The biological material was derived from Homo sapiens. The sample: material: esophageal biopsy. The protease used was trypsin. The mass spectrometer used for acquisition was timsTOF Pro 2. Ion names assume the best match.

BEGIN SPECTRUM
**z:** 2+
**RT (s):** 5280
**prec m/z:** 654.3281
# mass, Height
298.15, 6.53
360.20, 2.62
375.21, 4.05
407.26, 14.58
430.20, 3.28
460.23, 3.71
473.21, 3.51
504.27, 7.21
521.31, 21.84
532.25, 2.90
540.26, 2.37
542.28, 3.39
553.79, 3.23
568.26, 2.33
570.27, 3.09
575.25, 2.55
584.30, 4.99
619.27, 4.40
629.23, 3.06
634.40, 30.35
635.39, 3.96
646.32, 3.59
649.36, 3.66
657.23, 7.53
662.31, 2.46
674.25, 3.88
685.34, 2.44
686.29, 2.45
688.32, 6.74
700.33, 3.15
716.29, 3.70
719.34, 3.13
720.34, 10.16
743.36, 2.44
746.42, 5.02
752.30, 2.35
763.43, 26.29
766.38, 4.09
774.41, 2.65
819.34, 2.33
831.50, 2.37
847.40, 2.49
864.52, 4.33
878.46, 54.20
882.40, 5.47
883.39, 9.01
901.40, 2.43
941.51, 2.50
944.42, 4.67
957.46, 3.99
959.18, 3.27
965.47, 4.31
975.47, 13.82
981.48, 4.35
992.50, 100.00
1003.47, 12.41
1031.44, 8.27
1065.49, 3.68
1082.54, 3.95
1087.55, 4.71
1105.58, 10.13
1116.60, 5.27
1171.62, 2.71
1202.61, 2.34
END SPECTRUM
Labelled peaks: 407.26 = y3, 430.20 = b4, 504.27 = y4-NH3, 521.31 = y4, 634.40 = y5, 657.23 = b6-NH3, 674.25 = b6, 746.42 = y6-NH3, 763.43 = y6, 878.46 = y7, 883.39 = b8-H2O, 901.40 = b8, 975.47 = y8-NH3, 992.50 = y8, 1031.44 = b9-NH3, 1105.58 = y9
ID: DSLNDEINFLK [secure]
Elemental formula: C57H90N14O21 | Monoisotopic mass: 1306.6405 Da | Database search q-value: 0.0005 | Taxon: Homo sapiens | Precursor neutral mass: 1306.642 Da | Cleavage: one end was not made by the enzyme